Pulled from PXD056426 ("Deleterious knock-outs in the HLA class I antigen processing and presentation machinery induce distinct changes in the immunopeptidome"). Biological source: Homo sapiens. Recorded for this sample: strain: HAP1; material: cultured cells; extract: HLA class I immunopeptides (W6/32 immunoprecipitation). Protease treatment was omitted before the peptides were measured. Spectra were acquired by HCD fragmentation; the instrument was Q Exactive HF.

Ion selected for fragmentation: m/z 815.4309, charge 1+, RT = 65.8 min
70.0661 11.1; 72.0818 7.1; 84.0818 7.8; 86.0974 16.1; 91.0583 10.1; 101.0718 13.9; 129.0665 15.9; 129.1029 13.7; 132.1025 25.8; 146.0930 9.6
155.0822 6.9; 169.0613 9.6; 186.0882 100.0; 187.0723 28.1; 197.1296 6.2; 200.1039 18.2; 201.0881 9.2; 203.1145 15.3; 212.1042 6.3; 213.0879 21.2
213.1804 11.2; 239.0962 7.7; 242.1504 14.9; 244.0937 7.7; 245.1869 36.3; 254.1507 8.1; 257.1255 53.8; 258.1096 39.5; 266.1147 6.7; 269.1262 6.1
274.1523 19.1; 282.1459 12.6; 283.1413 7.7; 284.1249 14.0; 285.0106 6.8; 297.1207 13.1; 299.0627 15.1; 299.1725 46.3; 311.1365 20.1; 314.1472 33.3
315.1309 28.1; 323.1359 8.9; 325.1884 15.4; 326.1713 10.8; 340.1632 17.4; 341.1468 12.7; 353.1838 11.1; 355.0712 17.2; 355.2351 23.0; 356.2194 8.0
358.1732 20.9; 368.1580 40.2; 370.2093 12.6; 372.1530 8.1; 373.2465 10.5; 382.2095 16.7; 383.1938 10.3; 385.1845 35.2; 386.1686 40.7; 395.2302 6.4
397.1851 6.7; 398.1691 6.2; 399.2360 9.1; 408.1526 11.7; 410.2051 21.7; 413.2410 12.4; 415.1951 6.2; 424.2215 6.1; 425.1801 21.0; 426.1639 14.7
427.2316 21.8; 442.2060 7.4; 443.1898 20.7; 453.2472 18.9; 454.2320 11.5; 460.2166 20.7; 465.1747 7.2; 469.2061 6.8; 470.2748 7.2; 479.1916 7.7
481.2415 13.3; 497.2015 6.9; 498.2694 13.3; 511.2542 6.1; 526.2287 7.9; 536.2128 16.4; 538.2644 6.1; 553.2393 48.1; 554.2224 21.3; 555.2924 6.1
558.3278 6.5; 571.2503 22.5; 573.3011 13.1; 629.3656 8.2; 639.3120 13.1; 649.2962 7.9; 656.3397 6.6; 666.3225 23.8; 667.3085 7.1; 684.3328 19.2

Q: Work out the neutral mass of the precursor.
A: 814.424 Da [(m/z − 1.00728) × 1].

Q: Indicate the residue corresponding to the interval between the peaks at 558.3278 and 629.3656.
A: Gap of 71.0378 observed, consistent with residue mass 71.0371 for alanine (A).

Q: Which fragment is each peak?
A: 86.0974: imm L/I, 101.0718: imm Q, 132.1025: y1, 186.0882: GAG internal, 187.0723: b2, 200.1039: AGA internal, 245.1869: y2, 257.1255: AGQ internal, 258.1096: b3, 297.1207: b4-H2O, 299.1725: GQL internal, 314.1472: GAGQ internal, 315.1309: b4, 355.2351: y3-H2O, 358.1732: a5, 368.1580: b5-H2O, 370.2093: AGQL internal, 373.2465: y3, 386.1686: b5, 413.2410: y4-NH3, 415.1951: a6, 425.1801: b6-H2O, 443.1898: b6, 553.2393: b7-H2O, 554.2224: b7-NH3, 558.3278: y6, 571.2503: b7, 629.3656: y7, 656.3397: a8, 666.3225: b8-H2O, 667.3085: b8-NH3, 684.3328: b8

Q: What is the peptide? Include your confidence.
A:
- GEAGAGQLL - 0.99